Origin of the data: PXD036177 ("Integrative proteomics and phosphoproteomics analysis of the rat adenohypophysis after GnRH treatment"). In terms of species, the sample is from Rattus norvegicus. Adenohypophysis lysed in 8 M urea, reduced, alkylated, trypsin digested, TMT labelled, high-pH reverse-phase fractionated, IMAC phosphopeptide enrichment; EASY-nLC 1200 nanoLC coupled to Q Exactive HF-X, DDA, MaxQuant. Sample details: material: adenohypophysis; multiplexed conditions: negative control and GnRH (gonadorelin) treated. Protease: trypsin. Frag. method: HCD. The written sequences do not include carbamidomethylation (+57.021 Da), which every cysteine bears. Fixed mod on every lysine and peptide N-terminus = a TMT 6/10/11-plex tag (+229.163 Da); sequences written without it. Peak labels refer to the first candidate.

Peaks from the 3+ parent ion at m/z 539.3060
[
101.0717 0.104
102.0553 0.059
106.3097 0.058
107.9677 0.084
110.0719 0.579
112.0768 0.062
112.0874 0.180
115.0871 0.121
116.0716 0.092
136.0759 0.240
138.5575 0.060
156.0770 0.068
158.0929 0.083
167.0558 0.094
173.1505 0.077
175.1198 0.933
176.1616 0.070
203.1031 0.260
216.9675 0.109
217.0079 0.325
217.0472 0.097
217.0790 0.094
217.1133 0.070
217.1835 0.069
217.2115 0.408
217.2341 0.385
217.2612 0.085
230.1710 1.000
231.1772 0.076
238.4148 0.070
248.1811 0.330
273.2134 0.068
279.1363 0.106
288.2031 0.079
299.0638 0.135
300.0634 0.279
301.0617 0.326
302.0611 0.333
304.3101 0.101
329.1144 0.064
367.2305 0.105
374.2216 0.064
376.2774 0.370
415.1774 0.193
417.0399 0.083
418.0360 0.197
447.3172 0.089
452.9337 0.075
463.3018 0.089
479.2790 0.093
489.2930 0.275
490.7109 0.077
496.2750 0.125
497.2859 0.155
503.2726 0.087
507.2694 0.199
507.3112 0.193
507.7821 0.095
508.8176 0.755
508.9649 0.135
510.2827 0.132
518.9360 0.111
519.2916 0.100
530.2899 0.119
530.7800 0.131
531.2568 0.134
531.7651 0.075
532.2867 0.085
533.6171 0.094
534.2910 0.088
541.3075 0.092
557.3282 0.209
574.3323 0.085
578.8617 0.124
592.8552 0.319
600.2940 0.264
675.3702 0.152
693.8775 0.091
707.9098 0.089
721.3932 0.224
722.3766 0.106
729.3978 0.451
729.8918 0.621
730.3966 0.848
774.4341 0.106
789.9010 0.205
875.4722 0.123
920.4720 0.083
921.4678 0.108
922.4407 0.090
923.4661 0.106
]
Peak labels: 175.12 (y1 +R), 600.29 (y5), 479.28 (y6++ +K), 374.22 (b2 +GS), 503.27 (b3 +E), 508.82 (b6++ +GVK), 557.33 (b7++ +P), 592.86 (b8++ +A), 721.39 (b10++ +PC), 158.09 (y1-NH3), 415.18 (y3-NH3), 102.06 (E immonium), 112.09 (R-NH3 immonium), 230.17 (tag ion)
Candidate peptides:
* GSEGVKPAPCR (secure)
Mods: only the fixed ones; Explained intensity: 26%; Bond coverage: 7 of 10; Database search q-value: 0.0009; Source protein: Microtubule-actin crosslinking factor 1 (Macf1, M9MMM9); Protein's organism: Rattus norvegicus; Stretches of unproven order: G1-S2, G4-V5, P9-C10